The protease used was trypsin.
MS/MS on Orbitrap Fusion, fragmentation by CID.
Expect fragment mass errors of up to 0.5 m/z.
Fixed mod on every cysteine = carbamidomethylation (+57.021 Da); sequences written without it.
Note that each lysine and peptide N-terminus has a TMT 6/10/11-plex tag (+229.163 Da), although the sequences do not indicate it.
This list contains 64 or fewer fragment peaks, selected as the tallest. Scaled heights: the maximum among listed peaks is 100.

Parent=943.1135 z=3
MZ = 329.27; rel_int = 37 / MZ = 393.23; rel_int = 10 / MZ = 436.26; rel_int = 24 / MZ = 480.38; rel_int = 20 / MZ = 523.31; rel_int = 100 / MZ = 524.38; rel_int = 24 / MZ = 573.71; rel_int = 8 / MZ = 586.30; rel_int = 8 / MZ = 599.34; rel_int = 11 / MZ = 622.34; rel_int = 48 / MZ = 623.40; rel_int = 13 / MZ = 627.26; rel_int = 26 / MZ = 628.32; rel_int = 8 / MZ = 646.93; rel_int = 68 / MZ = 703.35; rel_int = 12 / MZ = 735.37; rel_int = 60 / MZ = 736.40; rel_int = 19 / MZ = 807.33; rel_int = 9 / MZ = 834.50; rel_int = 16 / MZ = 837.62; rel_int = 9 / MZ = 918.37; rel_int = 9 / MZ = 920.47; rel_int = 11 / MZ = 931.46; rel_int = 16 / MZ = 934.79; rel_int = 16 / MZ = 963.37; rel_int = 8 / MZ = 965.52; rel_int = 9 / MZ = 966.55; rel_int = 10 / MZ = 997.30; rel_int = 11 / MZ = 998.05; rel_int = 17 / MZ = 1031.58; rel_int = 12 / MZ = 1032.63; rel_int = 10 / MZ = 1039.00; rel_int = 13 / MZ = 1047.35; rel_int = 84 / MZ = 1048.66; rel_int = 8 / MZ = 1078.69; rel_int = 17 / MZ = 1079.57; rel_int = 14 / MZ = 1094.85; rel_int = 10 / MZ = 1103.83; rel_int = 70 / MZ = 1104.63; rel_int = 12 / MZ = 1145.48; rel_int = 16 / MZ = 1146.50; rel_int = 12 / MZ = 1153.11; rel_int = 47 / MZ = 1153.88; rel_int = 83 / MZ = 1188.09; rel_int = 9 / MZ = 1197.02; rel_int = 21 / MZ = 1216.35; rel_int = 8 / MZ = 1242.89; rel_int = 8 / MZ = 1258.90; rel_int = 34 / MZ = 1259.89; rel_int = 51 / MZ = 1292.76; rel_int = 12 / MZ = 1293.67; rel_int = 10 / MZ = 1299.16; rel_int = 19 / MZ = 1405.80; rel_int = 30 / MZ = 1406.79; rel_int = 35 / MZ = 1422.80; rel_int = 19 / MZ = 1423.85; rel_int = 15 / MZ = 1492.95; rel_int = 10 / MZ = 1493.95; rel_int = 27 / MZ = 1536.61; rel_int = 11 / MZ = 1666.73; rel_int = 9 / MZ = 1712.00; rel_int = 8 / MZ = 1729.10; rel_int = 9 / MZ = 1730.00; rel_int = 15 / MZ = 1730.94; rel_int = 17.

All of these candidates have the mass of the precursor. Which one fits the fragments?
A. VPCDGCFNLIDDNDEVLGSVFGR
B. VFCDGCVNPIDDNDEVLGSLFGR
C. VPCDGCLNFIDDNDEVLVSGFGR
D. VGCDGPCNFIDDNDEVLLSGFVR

It's C: VPCDGCLNFIDDNDEVLVSGFGR. The matched b and y ions number 11 for A, 2 for B, 15 for C and 1 for D.

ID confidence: 99%
Annotation: 329.27 = b1, 436.26 = y4, 523.31 = y5, 524.38 = y5 iso1, 573.71 = b8++, 586.30 = b3, 622.34 = y6, 623.40 = y6 iso1, 646.93 = b9++, 735.37 = y7, 736.40 = y7 iso1, 834.50 = y8, 918.37 = b6, 963.37 = y9, 997.30 = b15++, 1031.58 = b7, 1032.63 = b7 iso1, 1047.35 = b16++, 1078.69 = y10, 1079.57 = y10 iso1, 1103.83 = b17++, 1145.48 = b8, 1146.50 = b8 iso1, 1153.11 = b18++, 1197.02 = b19++, 1216.35 = b20-H2O++, 1292.76 = b9, 1293.67 = b9 iso1, 1405.80 = b10, 1422.80 = y13, 1423.85 = y13 iso1